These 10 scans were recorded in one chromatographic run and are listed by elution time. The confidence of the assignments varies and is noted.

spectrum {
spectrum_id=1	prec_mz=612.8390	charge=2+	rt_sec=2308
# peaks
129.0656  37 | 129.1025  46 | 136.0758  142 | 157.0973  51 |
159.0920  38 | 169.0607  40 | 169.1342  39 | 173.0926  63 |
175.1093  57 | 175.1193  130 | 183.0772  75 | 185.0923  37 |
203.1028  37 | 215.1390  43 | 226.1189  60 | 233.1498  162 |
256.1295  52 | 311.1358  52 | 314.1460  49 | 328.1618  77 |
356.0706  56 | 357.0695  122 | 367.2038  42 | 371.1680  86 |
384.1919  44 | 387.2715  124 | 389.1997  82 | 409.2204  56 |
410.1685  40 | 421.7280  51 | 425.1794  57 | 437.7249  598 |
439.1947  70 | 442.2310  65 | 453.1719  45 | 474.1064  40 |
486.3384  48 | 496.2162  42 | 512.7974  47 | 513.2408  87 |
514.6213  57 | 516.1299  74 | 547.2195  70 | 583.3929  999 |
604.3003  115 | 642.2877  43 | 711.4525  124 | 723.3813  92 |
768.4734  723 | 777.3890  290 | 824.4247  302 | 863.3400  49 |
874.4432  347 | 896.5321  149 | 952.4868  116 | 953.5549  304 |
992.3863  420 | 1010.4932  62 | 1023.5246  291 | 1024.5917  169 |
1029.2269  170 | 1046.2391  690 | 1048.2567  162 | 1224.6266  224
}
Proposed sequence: EAAGQGQPVLVR
Confidence: 99%
Formula: C52H89N17O17; Theoretical neutral mass: 1223.6622 Da; Backbone bonds with an ion: 9 of 11; Precursor neutral mass: 1223.663 Da
Fragment assignments: y5+ at 583.39, y7+ at 768.47, y9+ at 953.55, y10+ at 1024.59, y8+ at 896.53, y1+ at 175.12, y3+ at 387.27, y6+ at 711.45, internal-GQGQ at 371.17, internal-AAGQ at 328.16, b2-H2O+ at 183.08, b5-H2O+ at 439.19, a2+ at 173.09, b4-H2O+ at 311.14, internal-QGQ at 314.15, y4+ at 486.34, y10++ at 512.80, b7+ at 642.29, b6-H2O+ at 496.22
Further peaks fit a co-eluting peptide: TTAQTNTVSFR/2 at m/z 613.31, with b2+ at 203.10, y3+ at 409.22, y6+ at 723.38, y7+ at 824.42, y8+ at 952.49, y9+ at 1023.52

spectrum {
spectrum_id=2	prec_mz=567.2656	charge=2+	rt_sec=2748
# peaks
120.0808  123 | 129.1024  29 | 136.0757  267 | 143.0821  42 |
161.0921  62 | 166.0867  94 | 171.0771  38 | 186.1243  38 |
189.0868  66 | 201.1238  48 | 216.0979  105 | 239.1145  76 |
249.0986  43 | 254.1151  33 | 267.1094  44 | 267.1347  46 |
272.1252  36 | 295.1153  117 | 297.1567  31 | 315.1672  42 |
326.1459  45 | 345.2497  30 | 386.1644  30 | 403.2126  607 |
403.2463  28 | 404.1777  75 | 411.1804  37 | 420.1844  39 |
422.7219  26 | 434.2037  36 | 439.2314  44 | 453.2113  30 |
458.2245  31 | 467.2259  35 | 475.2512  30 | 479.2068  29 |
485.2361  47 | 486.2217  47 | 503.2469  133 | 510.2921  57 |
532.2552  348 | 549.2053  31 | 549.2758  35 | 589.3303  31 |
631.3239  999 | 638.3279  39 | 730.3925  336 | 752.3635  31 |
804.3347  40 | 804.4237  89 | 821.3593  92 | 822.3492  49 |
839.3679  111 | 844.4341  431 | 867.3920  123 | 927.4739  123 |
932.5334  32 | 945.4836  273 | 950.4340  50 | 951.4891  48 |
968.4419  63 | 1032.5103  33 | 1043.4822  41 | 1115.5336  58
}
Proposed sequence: THSLQANDTF
Confidence: 90%
Formula: C48H72N14O18; Theoretical neutral mass: 1132.5149 Da; Backbone bonds with an ion: 7 of 9; Precursor neutral mass: 1132.517 Da
Fragment assignments: b8+ at 867.39, immonium F at 120.08, y1+ at 166.09, b2+ at 239.11, b9+ at 968.44, b9-H2O+ at 950.43, y2+ at 267.13, b3+ at 326.15, b4+ at 439.23, b6+ at 638.33, b8++ at 434.20, b5-H2O+ at 549.28, b7+ at 752.36

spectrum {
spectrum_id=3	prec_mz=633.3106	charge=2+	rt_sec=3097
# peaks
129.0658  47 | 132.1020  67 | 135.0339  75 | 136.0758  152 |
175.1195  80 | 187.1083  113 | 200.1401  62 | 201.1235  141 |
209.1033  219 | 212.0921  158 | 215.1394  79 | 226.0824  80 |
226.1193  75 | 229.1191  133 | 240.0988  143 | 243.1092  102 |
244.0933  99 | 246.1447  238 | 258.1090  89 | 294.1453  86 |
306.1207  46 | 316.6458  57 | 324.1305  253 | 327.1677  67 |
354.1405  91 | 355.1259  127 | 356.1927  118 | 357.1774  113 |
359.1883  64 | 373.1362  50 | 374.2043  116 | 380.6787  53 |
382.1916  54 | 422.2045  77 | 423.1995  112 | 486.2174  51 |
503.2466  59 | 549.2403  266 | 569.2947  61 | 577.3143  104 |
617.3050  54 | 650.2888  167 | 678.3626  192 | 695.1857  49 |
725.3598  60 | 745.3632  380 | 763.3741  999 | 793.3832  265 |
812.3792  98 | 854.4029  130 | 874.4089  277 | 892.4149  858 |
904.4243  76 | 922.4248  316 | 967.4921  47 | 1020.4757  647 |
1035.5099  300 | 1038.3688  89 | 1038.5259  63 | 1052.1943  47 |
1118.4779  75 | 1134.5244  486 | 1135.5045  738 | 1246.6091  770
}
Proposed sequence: AHDPQTLEQNI
Confidence: 99%
Formula: C53H84N16O20; Theoretical neutral mass: 1264.6048 Da; Backbone bonds with an ion: 8 of 10; Precursor neutral mass: 1264.607 Da
Fragment assignments: b7+ at 763.37, b8+ at 892.41, b9+ at 1020.48, b10+ at 1134.52, b7-H2O+ at 745.36, b8-H2O+ at 874.41, b5+ at 549.24, b3+ at 324.13, y2+ at 246.14, b2+ at 209.10, b6+ at 650.29, internal-EQ-H2O at 240.10, y2-NH3+ at 229.12, y3-H2O+ at 356.19, y3+ at 374.20, y3-NH3+ at 357.18, internal-QN at 243.11, internal-EQ at 258.11, internal-TL at 215.14, internal-PQ at 226.12, internal-PQT at 327.17, y1+ at 132.10, internal-PQTLE at 569.29, y4+ at 503.25, b6-H2O++ at 316.65, b7++ at 382.19, y4-NH3+ at 486.22, b3-H2O+ at 306.12

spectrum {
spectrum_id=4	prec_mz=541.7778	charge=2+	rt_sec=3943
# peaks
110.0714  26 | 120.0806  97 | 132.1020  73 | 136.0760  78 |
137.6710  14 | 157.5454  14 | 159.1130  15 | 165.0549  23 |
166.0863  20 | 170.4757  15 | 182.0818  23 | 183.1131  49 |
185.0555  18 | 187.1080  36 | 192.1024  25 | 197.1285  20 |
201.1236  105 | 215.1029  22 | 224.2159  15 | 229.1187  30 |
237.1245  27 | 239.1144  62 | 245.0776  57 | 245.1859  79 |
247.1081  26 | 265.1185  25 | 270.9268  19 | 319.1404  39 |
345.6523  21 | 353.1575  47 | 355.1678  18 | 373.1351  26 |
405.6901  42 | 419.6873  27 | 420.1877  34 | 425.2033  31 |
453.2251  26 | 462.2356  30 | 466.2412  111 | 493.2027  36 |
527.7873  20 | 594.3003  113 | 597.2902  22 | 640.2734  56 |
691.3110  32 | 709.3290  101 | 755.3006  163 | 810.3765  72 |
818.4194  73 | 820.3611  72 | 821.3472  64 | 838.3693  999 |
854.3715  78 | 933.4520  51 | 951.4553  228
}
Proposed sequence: THNIQDEIL
Confidence: 99%
Formula: C46H75N13O17; Theoretical neutral mass: 1081.5404 Da; Backbone bonds with an ion: 7 of 8; Precursor neutral mass: 1081.541 Da
Fragment assignments: b7+ at 838.37, b8+ at 951.46, b5+ at 594.30, b4+ at 466.24, b6+ at 709.33, y2+ at 245.19, y1+ at 132.10, b7-H2O+ at 820.36, a7+ at 810.38, b7-NH3+ at 821.35, b2+ at 239.11, internal-DE at 245.08, b8-H2O+ at 933.45, b3+ at 353.16, b6-H2O+ at 691.31, b7++ at 419.69, immonium H at 110.07, internal-QDE at 373.14, b6++ at 355.17
Further peaks fit a co-eluting peptide: EVVDFSSHY/2 at m/z 541.74, with y1+ at 182.08, b2+ at 229.12, y2+ at 319.14, y4+ at 493.20, y5+ at 640.27, y6+ at 755.30, y7+ at 854.37

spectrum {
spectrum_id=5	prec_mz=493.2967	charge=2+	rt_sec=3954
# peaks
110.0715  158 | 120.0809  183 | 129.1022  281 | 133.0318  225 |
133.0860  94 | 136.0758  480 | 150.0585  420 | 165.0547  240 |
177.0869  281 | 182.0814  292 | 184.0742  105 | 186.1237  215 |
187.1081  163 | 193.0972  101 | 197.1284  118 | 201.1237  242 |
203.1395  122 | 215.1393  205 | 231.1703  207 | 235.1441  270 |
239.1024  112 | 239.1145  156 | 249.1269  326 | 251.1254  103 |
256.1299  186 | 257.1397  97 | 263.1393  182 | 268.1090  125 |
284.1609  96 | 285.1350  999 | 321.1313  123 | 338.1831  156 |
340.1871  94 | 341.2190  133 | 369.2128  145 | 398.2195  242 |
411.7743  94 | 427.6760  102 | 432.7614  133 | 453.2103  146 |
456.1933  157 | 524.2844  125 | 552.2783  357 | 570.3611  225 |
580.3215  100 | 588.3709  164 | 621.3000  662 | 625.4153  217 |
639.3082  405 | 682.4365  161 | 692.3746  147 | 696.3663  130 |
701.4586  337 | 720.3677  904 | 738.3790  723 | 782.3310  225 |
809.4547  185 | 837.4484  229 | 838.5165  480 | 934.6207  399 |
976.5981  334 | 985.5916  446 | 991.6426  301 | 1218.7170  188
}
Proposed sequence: FHITVGKAI
Confidence: 60%
Other candidates: FHLISQKL [40%]
Different peptides fit this precursor.
Precursor neutral mass: 984.579 Da
Fragment assignments, assuming the first: b2+ at 285.14, y8+ at 838.52, parent+ at 985.59, y7+ at 701.46, b3+ at 398.22, y6-H2O+ at 570.36, immonium F at 120.08, y6+ at 588.37, immonium H at 110.07, y2+ at 203.14, b5-H2O+ at 580.32, a2+ at 257.14

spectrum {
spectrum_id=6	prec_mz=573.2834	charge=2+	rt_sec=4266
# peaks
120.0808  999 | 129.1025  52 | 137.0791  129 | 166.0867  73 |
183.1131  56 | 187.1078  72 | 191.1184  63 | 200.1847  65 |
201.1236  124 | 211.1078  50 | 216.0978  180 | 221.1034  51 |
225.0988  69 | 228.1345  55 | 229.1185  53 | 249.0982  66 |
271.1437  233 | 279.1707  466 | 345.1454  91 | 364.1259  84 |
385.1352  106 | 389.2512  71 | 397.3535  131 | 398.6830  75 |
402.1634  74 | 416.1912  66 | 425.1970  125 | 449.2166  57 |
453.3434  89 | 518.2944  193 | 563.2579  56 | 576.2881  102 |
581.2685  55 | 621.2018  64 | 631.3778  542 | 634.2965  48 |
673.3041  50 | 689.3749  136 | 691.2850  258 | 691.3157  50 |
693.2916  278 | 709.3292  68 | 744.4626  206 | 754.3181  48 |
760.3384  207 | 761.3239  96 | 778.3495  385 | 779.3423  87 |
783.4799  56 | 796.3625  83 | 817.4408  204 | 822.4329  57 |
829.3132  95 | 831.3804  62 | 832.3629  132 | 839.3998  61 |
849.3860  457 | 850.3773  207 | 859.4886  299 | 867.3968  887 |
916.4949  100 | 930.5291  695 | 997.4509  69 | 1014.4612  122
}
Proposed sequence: QHDLSQSAFL
Confidence: 99%
Formula: C50H76N14O17; Theoretical neutral mass: 1144.5513 Da; Backbone bonds with an ion: 5 of 9; Precursor neutral mass: 1144.552 Da
Fragment assignments: immonium F at 120.08, b8+ at 867.40, y2+ at 279.17, b8-H2O+ at 849.39, b7-H2O+ at 778.35, b8-NH3+ at 850.38, internal-SQ at 216.10, b8-H2O++ at 425.20, internal-LS at 201.12, b9+ at 1014.46, b3-NH3+ at 364.13, b7+ at 796.36, b7++ at 398.68, b6+ at 709.33, b2-NH3+ at 249.10, a8+ at 839.40, b5-H2O+ at 563.26, internal-LS-H2O at 183.11, b5+ at 581.27, internal-DL at 229.12, b6-H2O+ at 691.32

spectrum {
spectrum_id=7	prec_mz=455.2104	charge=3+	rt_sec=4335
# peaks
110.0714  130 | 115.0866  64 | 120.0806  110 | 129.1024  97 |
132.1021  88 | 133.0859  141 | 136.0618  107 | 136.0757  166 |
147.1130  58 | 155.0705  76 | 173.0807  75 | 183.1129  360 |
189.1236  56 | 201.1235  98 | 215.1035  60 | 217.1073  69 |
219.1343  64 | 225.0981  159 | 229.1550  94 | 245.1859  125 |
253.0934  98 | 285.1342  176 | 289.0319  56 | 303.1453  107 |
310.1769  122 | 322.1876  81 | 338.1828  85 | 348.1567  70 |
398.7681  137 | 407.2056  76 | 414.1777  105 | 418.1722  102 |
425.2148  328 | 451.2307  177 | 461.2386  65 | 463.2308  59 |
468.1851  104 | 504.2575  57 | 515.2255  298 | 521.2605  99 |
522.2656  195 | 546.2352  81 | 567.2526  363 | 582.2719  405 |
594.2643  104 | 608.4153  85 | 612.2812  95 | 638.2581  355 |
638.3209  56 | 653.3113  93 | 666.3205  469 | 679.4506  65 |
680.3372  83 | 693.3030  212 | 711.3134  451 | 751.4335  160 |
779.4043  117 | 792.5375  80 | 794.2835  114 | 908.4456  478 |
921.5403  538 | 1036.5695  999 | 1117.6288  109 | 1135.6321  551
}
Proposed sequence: SHLSPMEMERF
Confidence: 99%
Formula: C58H90N16O18S2; Theoretical neutral mass: 1362.6060 Da; Backbone bonds with an ion: 8 of 10; Precursor neutral mass: 1362.609 Da
Fragment assignments: y5+ at 711.31, y4+ at 582.27, b4+ at 425.21, y5-H2O+ at 693.30, b5+ at 522.27, y3+ at 451.23, b2+ at 225.10, immonium H at 110.07, immonium F at 120.08, b6+ at 653.31, b3+ at 338.18, y2+ at 322.19, internal-EMER at 546.24, b4-H2O+ at 407.21, b5-H2O+ at 504.26
Further peaks fit a co-eluting peptide: EVVDGLEKAIYK/3 at m/z 455.25, with y1+ at 147.11, y2+ at 310.18, y6+ at 751.43, y8+ at 921.54, y9+ at 1036.57, y10+ at 1135.63

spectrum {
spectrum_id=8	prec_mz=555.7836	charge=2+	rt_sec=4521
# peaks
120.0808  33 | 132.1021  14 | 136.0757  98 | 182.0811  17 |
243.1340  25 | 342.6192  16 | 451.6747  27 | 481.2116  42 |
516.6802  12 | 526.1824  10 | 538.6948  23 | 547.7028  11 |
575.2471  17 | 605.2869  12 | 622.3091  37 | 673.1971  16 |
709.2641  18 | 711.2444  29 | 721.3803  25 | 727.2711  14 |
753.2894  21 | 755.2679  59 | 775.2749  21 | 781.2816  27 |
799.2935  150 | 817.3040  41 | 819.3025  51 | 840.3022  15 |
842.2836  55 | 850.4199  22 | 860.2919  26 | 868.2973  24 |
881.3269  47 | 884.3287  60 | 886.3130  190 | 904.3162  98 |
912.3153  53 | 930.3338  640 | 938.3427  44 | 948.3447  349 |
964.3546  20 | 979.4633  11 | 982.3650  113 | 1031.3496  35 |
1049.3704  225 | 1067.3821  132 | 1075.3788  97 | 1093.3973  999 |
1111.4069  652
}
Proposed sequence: WHAQVVEEL
Confidence: 90%
Formula: C51H75N13O15; Theoretical neutral mass: 1109.5506 Da; Backbone bonds with an ion: 4 of 8; Precursor neutral mass: 1109.553 Da
Fragment assignments: b5+ at 622.31, b6+ at 721.38, y2-H2O+ at 243.13, b7+ at 850.42, y1+ at 132.10, b5-NH3+ at 605.29, b8+ at 979.46

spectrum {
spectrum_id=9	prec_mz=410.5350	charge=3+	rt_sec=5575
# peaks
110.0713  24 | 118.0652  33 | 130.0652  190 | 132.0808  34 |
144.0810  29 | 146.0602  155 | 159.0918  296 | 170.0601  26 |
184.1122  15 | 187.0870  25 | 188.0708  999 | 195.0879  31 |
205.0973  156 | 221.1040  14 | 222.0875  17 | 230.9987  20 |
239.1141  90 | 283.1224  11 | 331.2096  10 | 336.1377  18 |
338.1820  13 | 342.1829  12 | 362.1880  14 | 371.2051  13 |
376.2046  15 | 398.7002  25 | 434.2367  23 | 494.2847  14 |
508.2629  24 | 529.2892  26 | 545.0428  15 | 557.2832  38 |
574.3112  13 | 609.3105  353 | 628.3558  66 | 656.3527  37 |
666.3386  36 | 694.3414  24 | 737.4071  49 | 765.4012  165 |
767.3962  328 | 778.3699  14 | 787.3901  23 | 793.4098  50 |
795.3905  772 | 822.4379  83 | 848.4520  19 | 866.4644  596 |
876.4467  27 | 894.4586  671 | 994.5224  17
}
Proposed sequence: THVRDWVMW
Confidence: 99%
Formula: C57H80N16O13S; Theoretical neutral mass: 1228.5811 Da; Backbone bonds with an ion: 7 of 8; Precursor neutral mass: 1228.583 Da
Fragment assignments: b6+ at 795.39, b7+ at 894.46, a7+ at 866.46, b5+ at 609.31, a6+ at 767.40, immonium W at 159.09, y1+ at 205.10, b2+ at 239.11, internal-VRDW at 557.28, b7-H2O+ at 876.45, y1-H2O+ at 187.09, immonium H at 110.07, internal-HVRD at 508.26, y2+ at 336.14, b6-NH3+ at 778.37, b2-H2O+ at 221.10, b4+ at 494.28, internal-VRD at 371.21, b3+ at 338.18

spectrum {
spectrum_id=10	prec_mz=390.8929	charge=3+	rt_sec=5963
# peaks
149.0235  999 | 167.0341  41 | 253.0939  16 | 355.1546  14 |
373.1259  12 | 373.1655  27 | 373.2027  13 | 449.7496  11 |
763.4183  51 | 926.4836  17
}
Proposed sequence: DHQLLRYLL
Confidence: 90%
Formula: C54H87N15O14; Theoretical neutral mass: 1169.6557 Da; Backbone bonds with an ion: 3 of 8; Precursor neutral mass: 1169.657 Da
Fragment assignments: b6+ at 763.42, b7+ at 926.48, b2+ at 253.09, b6-H2O++ at 373.20

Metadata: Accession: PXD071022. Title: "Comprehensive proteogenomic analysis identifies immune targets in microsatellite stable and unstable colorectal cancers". Organism of origin: Homo sapiens. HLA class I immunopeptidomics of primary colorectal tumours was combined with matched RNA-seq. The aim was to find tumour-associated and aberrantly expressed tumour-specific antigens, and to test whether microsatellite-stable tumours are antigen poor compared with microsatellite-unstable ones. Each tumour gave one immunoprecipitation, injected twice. Conditions of this sample: material: primary tumor tissue (colon); clinical group: colorectal adenocarcinoma; extract: HLA class I peptides (W6/32 immunoprecipitation). Enzyme: none (no digestion step). The peptides were measured on Orbitrap Ascend.